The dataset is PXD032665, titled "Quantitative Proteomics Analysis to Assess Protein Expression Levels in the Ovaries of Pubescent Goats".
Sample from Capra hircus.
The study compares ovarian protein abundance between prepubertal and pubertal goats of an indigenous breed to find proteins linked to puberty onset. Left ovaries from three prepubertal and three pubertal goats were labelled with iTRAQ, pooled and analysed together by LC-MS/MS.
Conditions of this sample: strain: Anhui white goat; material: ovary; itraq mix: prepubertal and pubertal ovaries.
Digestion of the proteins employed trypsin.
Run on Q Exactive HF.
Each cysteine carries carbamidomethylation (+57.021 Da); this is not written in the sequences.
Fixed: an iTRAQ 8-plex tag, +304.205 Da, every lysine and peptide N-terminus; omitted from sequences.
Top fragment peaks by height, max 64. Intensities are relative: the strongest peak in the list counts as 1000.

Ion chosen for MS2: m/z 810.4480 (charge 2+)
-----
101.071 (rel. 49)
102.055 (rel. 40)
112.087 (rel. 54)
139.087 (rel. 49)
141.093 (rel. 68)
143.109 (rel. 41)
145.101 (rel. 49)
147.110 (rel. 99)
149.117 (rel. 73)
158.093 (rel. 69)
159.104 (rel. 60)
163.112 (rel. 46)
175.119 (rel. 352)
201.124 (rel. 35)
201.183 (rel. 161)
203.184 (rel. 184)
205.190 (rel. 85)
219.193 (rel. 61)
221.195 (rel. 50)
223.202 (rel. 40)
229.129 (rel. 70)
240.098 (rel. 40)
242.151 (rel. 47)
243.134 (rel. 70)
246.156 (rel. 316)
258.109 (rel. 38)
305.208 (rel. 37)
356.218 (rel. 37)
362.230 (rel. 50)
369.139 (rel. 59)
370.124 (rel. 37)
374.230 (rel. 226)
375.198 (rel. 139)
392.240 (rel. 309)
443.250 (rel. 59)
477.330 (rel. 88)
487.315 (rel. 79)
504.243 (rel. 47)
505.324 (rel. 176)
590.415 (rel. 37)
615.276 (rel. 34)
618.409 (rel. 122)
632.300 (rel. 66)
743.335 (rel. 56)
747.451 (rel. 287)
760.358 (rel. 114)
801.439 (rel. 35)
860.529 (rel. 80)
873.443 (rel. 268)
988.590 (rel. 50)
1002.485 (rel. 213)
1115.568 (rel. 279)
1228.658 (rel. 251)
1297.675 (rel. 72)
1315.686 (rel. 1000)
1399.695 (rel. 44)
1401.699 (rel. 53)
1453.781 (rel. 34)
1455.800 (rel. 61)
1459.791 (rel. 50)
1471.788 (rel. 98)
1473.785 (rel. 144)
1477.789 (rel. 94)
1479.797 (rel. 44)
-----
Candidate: SLLEIQQEEAR, probability 99%
Mods: only the fixed ones; Precursor error: -1.1 ppm; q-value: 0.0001; Measured neutral mass: 1618.881 Da; Order not shown by the fragments: none
Peak identities: y1 (175.119) | y2 (246.156) | y3 (375.198) | y4 (504.243) | y5 (632.300) | y6 (760.358) | y7 (873.443) | y8 (1002.485) | y9 (1115.568) | y10 (1228.658) | b1 (392.240) | b2 (505.324) | b3 (618.409) | b4 (747.451) | b5 (860.529) | b6 (988.590) | y1-NH3 (158.093) | y2-NH3 (229.129) | y5-NH3 (615.276) | y6-NH3 (743.335) | b2-H2O (487.315) | a2 (477.330) | a3 (590.415) | precursor-H2O²⁺ (801.439) | internal QE-H2O (240.098) | internal IQ (242.151) | internal LE (243.134) | internal QE (258.109) | internal LLE (356.218) | Q immonium (101.071) | E immonium (102.055) | R-NH3 immonium (112.087)